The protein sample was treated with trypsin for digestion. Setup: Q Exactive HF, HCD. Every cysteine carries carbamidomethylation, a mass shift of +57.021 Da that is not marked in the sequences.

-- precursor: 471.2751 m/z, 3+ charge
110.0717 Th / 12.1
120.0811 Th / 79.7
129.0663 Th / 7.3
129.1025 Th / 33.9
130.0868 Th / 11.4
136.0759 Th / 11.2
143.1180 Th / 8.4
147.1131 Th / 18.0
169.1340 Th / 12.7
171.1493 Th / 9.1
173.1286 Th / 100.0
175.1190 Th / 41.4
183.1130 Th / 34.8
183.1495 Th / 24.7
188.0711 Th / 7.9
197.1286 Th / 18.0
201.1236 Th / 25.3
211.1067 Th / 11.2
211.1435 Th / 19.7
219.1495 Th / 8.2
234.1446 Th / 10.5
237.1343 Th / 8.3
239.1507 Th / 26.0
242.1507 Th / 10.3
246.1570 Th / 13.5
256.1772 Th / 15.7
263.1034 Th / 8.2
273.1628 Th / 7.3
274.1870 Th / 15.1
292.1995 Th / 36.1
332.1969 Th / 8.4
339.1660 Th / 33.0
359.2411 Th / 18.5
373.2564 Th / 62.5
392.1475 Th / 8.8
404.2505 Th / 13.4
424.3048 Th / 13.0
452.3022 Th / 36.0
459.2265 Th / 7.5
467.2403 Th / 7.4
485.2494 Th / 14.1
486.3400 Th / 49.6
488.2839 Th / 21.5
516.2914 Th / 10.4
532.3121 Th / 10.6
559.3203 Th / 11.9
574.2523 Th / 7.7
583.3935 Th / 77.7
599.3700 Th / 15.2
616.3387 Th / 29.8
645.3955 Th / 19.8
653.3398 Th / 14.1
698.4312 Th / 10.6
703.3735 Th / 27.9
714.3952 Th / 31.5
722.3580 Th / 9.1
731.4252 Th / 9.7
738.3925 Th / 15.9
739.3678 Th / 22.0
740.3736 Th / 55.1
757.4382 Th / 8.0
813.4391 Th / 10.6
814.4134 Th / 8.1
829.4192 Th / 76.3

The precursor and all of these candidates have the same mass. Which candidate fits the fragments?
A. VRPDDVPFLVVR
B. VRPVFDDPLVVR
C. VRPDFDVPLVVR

The answer is B, VRPVFDDPLVVR. b and y ions matched: 5 for A, 13 for B and 8 for C.

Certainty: 0.99
Interpreted peaks: y1 (175.1190), y2 (274.1870), y3 (373.2564), y4 (486.3400), y5 (583.3935), y5++ (292.1995), y6 (698.4312), y7 (813.4391), b2 (256.1772), b4 (452.3022), b5 (599.3700), b6 (714.3952), b7 (829.4192), b2-NH3 (239.1507), b2-NH3++ (120.0811), a4 (424.3048), int PV-CO (169.1340), int PL-CO (183.1495), int PV (197.1286), int PL (211.1435), int FD (263.1034), int PVFD (459.2265), int PVFDD (574.2523)